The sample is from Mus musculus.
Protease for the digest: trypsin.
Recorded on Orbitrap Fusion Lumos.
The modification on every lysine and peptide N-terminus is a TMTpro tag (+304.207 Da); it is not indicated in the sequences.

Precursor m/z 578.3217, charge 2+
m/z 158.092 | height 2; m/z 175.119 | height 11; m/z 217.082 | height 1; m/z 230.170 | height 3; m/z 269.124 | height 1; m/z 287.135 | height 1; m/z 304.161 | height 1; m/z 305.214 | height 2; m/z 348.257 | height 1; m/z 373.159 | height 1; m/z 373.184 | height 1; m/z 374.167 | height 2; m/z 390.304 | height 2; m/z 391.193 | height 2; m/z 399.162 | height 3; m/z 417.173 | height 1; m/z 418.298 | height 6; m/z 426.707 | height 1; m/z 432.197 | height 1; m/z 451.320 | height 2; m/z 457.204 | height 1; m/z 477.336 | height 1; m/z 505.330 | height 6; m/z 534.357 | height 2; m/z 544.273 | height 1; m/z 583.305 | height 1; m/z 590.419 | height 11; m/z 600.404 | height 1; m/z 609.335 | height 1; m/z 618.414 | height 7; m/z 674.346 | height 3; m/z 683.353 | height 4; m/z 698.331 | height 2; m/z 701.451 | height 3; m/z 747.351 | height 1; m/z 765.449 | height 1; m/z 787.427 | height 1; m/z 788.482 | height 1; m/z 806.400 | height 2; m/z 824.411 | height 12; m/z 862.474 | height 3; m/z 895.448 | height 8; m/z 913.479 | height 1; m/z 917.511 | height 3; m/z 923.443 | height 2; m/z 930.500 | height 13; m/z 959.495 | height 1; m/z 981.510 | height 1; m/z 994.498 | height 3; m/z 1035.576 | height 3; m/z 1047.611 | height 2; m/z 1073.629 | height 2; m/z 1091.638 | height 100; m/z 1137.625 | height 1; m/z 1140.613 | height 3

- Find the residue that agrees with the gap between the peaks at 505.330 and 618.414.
  Subtraction gives 113.084, which matches the residue mass of leucine or isoleucine (L/I) (113.084).

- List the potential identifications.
  LSIM(+15.99)SER
Probability: 99%
Alternatives: none in contention

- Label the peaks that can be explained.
  590.42 (a(3)); 175.12 (y(1)); 618.41 (b(3)); 505.33 (b(2)); 418.30 (b(1)); 674.35 (y(6)-CH4SO); 701.45 (b(4)-CH4SO); 374.17 (y(3)-NH3); 391.19 (y(3)); 305.21 (intact tag); 158.09 (y(1)-NH3); 390.30 (a(1)); 304.16 (y(2)); 788.48 (b(5)-CH4SO); 600.40 (b(3)-H2O); 765.45 (b(4)); 373.18 (y(3)-H2O); 477.34 (a(2)); 287.14 (y(2)-NH3)

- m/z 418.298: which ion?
  The peak at m/z 418.298 belongs to b(1), i.e. the first residue (L), charge 1+.

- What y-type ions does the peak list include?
  y1, y2 and y3.

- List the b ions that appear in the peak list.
  b1, b2, b3 and b4.